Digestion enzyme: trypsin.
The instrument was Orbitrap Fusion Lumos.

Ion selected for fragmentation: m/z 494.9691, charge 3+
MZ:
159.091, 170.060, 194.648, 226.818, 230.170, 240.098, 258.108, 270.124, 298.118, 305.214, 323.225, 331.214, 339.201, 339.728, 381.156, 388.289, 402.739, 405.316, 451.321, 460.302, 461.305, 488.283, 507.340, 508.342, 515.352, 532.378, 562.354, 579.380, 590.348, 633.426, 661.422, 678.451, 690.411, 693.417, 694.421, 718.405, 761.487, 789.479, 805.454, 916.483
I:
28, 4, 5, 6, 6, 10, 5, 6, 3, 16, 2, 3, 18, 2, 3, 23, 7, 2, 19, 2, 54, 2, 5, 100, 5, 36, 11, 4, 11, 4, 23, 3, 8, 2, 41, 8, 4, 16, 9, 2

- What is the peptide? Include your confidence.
  VK(tmtpro)EQWGK(tmtpro)
Match confidence: 98%

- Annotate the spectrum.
  imm. W 159.091; EQ-H2O internal 240.098; EQ internal 258.108; intact tag 305.214; b3++ 331.214; y3-NH3++ 339.201; y1 451.321; b5++ 488.283; y2 508.342; b2-NH3 515.352; b2 532.378; K(tmtpro)E internal 562.354; a3 633.426; b3 661.422; K(tmtpro)EQ internal 690.411; y3 694.421; a4 761.487; b4 789.479; y4-NH3 805.454